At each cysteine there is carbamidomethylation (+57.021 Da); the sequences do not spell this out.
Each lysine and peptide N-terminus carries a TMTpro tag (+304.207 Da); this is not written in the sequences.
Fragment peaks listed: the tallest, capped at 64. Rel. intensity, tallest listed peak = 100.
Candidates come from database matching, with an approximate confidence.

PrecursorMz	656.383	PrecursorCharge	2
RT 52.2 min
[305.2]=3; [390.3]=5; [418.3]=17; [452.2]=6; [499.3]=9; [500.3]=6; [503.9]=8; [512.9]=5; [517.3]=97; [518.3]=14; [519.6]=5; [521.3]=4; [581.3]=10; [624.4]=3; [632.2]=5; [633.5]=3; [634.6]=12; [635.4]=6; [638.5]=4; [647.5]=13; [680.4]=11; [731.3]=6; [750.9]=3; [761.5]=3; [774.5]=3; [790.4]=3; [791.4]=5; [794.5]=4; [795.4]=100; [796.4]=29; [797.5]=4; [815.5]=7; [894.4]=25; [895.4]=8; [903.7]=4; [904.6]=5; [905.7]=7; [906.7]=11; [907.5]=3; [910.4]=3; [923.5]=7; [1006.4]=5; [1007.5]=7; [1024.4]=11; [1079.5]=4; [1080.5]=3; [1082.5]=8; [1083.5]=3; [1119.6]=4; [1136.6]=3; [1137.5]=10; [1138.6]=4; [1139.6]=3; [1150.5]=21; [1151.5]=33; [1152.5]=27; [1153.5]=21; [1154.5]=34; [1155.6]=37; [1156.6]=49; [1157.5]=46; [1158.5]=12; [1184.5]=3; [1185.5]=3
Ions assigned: 517.3 y4; 731.3 y6 +VD; 894.4 y7 +Y; 418.3 b1 +L; 581.3 b2 +Y; 680.4 b3 +V; 795.4 b4 +D; 923.5 b5 +Q; 1024.4 b6 +T; 1137.5 b7 +L; 499.3 y4-H2O; 1006.4 b6-H2O; 1007.5 b6-NH3; 1119.6 b7-H2O; 390.3 a1; 647.5 precursor-H2O++; 518.3 y4 isotope; 796.4 b4 isotope; 895.4 y7 isotope; 1138.6 b7 isotope
Hits:
* LYVDQTLR	0.99
Modified residues: only the fixed ones | Formula: C53[13C]7H99N13[15N]2O17 | Monoisotopic mass: 1310.7519 Da | Matched intensity: 47% | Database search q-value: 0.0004 | Protein match: BBSome complex member BBS1 (BBS1, Q8NFJ9) | Residues: 433-440

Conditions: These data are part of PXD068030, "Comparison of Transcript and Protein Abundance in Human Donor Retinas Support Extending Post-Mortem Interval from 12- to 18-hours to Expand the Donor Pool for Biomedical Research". Source organism: Homo sapiens. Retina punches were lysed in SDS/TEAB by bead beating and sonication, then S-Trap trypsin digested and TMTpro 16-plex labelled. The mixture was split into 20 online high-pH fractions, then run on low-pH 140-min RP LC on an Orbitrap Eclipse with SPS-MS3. Recorded for this sample: material: retina (macular punch inferior to fovea); mixed in multiplex: post-mortem interval 12 h and 18 h, 7 donors; fraction: high pH fraction 23% acetonitrile. The digesting enzyme was trypsin. The fragmentation method was CID, and the measurements were made on Orbitrap Eclipse. Low-resolution MS/MS; allow 0.5 m/z on fragment masses.